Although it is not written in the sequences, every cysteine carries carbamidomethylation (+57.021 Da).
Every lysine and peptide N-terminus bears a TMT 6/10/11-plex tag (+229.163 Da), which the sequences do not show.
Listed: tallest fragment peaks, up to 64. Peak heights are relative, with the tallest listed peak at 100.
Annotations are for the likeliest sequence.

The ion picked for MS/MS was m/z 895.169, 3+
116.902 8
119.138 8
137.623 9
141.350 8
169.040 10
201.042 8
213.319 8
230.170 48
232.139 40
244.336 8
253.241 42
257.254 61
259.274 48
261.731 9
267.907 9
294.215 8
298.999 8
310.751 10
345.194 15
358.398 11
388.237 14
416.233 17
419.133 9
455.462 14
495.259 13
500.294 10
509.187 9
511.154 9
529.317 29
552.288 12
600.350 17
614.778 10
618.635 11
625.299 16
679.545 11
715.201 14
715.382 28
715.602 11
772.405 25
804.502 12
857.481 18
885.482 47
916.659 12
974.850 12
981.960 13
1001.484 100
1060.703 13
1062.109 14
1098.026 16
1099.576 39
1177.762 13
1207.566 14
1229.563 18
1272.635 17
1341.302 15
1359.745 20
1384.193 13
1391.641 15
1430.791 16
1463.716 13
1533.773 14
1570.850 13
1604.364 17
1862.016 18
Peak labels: tag ion 230.170, y2 232.139, b1 345.194, a2 388.237, b2 416.233, b3 529.317, b4 600.350, b5 715.382, b6 772.405, b7 885.482, y9 1001.484, b9 1099.576
Peptide candidates:
- DAIADGLVDLLKPSVEEIDGR (99%)
PTMs: only the fixed ones
Monoisotopic mass: 2682.4846 Da
Share of listed intensity explained: 36%
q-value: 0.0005
Protein match: Biogenesis of lysosome-related organelles complex 1 subunit 7 (MGAL_10B049821, A0A8B6GU05)
Protein positions: 20-40
Protein's organism: Mytilus galloprovincialis
Measured neutral mass: 2682.485 Da
Order taken from the database: V8-D9, L10-K12, P13-D19, G20-R21

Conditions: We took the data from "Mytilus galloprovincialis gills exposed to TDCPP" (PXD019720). Origin (species): Mytilus galloprovincialis. The sample: run type: fraction series; material: gills; mixed conditions: control, solvent control (acetone) and TDCPP 10 µg/L at 7 and 28 days; extract: high pH reversed-phase peptide fraction; fraction: fraction 5. The peptides result from digestion with trypsin. The peptides were measured on LTQ Orbitrap Elite.